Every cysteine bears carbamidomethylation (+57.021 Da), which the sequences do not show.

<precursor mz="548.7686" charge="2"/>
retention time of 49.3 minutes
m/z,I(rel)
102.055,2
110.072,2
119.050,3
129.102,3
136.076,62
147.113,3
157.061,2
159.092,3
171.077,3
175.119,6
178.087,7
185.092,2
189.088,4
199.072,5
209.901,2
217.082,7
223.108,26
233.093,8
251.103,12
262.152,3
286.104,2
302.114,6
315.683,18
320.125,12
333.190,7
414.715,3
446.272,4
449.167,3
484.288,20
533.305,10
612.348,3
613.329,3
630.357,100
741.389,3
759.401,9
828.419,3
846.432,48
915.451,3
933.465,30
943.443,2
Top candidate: YSSEPSLASR, 99%
Theoretical neutral mass: 1095.5197 Da
Precursor mass error: +2.7 ppm
Bond coverage: 9 of 9
Protein match: Lactoperoxidase (LPO, P22079)
Organism: Homo sapiens
Stretches of unproven order: none
Peaks accounted for:
* 102.055 = immonium E
* 136.076 = immonium Y
* 175.119 = y1
* 185.092 = internal PS
* 189.088 = internal SE-CO
* 199.072 = internal SE-H2O
* 217.082 = internal SE
* 223.108 = a2
* 233.093 = b2-H2O
* 251.103 = b2
* 262.152 = y2
* 315.683 = y6(2+)
* 320.125 = b3-H2O
* 333.190 = y3
* 414.715 = y8-H2O(2+)
* 446.272 = y4
* 449.167 = b4-H2O
* 533.305 = y5
* 612.348 = y6-H2O
* 613.329 = y6-NH3
* 630.357 = y6
* 741.389 = y7-H2O
* 759.401 = y7
* 828.419 = y8-H2O
* 846.432 = y8
* 915.451 = y9-H2O
* 933.465 = y9

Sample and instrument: organism=Homo sapiens. Fragmentation type: HCD.